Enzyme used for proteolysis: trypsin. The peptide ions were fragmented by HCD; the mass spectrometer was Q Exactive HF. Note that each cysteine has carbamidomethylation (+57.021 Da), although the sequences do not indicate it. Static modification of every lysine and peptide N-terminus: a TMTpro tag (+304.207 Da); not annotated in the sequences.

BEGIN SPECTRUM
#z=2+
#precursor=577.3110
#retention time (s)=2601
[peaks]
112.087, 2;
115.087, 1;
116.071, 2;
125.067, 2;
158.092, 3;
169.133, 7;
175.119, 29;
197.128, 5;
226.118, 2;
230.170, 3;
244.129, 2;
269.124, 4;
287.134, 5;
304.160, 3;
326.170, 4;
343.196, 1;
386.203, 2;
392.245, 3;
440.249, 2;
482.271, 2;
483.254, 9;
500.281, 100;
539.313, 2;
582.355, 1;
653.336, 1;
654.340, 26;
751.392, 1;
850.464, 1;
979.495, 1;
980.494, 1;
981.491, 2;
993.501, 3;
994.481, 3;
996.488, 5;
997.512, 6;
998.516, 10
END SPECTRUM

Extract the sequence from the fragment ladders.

For the precursor at m/z 577.3110 in charge state 2+, the neutral mass is 1152.607 Da.

The y ions, taken from the C-terminus, build up from water plus a proton (19.018):
y1 175.119: +156.101 = R
y2 304.160: +129.041 = E
y4 500.281: +196.121 = a mass that would fit P + V
Intact peptide (MH+) less the final y ion: 653.33 = a mass that would fit W + Y, after taking off the terminal +304.21

The b-ion series, read from the N-terminus, with a start of 1.007 (one proton):
b1 392.245: +391.238 = S with the terminal +304.21
b2 539.313: +147.068 = F
b3 654.340: +115.027 = D
b4 751.392: +97.052 = P
b5 850.464: +99.072 = V
b6 979.495: +129.031 = E
From the last b ion up to MH+ less water: 156.11 = R

Assigned peptide SFDPVER, theoretical mass 1152.610 Da.

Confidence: almost certain
Peak annotations: 175.119 y1; 304.160 y2; 500.281 y4; 392.245 b1; 539.313 b2; 654.340 b3; 751.392 b4; 850.464 b5; 979.495 b6; 158.092 y1-NH3; 287.134 y2-NH3; 386.203 y3-NH3; 482.271 y4-H2O; 483.254 y4-NH3; 169.133 internal PV-CO; 197.128 internal PV; 326.170 internal PVE; 112.087 R-NH3 immonium